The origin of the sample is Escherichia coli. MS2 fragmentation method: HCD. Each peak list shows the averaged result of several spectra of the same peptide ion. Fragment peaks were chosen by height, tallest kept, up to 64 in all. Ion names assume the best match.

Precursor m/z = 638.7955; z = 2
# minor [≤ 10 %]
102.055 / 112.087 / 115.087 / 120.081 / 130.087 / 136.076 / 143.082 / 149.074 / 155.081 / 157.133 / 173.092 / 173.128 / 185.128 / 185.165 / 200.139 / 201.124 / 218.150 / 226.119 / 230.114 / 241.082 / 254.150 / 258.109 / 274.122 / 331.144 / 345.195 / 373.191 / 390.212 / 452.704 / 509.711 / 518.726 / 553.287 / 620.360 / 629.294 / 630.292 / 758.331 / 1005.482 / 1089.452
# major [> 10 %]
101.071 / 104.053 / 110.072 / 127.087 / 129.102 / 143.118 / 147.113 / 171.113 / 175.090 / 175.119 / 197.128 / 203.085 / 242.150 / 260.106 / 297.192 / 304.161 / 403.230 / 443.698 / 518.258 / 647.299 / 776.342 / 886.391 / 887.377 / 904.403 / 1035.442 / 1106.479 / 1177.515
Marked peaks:
101.071 immonium Q
102.055 immonium E
104.053 immonium M
112.087 immonium R-NH3
115.087 int. AA-CO
143.082 int. AA
143.118 a2
171.113 b2
175.090 int. AM-CO
175.119 y1
203.085 int. AM
230.114 int. QE-CO
242.150 b3
258.109 int. QE
260.106 int. MQ
274.122 int. AAM
304.161 y2
331.144 int. AMQ
345.195 a4
373.191 b4
403.230 y3
443.698 y7-H2O(2+)
452.704 y7(2+)
509.711 y8-NH3(2+)
518.258 y4
629.294 y5-H2O
630.292 b6
647.299 y5
758.331 y6-H2O
776.342 y6
886.391 y7-H2O
887.377 y7-NH3
904.403 y7
1035.442 y8
1089.452 y9-NH3
1106.479 y9
1177.515 y10
Call: VAAMQEEDVER
Reliability: secure, 99%
Modified residues: none; Molecular formula: C51H85N15O21S; Monoisotopic mass: 1275.5765 Da; Matched intensity: 81%; From protein: DNA-3-methyladenine glycosylase 1 (tag, P05100); Position in protein: 68-78; Taxon: Escherichia coli; Order taken from the database: none